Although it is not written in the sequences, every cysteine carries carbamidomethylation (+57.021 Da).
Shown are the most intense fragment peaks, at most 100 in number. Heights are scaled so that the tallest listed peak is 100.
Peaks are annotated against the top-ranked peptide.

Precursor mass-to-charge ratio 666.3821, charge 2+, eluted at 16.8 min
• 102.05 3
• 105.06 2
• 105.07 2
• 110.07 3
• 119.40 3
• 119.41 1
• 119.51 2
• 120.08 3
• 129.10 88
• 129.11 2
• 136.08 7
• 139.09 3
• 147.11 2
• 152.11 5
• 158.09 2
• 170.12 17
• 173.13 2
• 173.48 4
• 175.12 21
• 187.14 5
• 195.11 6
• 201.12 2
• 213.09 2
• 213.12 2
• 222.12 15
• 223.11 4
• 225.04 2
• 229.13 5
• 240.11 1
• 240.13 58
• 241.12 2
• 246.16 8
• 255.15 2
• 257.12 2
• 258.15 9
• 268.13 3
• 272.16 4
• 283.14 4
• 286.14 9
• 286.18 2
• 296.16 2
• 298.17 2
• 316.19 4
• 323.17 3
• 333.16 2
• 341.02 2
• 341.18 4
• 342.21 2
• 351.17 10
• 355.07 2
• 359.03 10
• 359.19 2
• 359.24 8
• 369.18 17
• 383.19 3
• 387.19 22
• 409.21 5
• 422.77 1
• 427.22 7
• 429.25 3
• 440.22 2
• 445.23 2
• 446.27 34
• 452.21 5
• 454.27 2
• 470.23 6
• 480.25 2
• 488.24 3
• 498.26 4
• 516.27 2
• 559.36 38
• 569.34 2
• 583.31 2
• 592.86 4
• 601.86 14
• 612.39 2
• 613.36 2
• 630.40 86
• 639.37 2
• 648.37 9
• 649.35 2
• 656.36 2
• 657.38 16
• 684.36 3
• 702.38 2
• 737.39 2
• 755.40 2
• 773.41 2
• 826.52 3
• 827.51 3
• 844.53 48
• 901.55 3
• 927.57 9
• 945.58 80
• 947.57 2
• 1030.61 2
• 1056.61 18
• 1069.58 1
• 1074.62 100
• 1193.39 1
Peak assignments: 175.12 y1, 246.16 y2, 359.24 y3, 446.27 y4, 559.36 y5, 630.40 y6, 844.53 y7, 422.77 y7++, 945.58 y8, 1074.62 y9, 601.86 y10++, 258.15 b2, 387.19 b3, 773.41 b6, 158.09 y1-NH3, 229.13 y2-NH3, 342.21 y3-NH3, 429.25 y4-NH3, 612.39 y6-H2O, 613.36 y6-NH3, 826.52 y7-H2O, 827.51 y7-NH3, 927.57 y8-H2O, 1056.61 y9-H2O, 592.86 y10-H2O++, 240.13 b2-H2O, 241.12 b2-NH3, 369.18 b3-H2O, 470.23 b4-H2O, 684.36 b5-H2O, 755.40 b6-H2O, 1069.58 b9-NH3, 102.05 a1, 359.19 a3, 657.38 prec-H2O++, 173.13 int(LS-CO), 201.12 int(LS), 272.16 int(ALS), 286.18 int(K(hib)A), 298.17 int(TK(hib)-H2O), 316.19 int(TK(hib)), 427.22 int(ETK(hib)-H2O), 445.23 int(ETK(hib)), 516.27 int(ETK(hib)A), 129.11 immonium R
Proposed sequence: EKETK(hib)ALSLAR
How sure: very likely, 90%
Modified residues: hydroxyisobutyrylation on K5 | Intensity explained: 70% | Measured neutral mass: 1330.750 Da | Order not shown by the fragments: none

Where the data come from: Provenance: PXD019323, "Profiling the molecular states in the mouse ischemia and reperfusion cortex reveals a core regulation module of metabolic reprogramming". Sample source (organism): Mus musculus. Proteins were proteolysed with trypsin. The fragmentation method was HCD, and the measurements were made on Q Exactive Plus.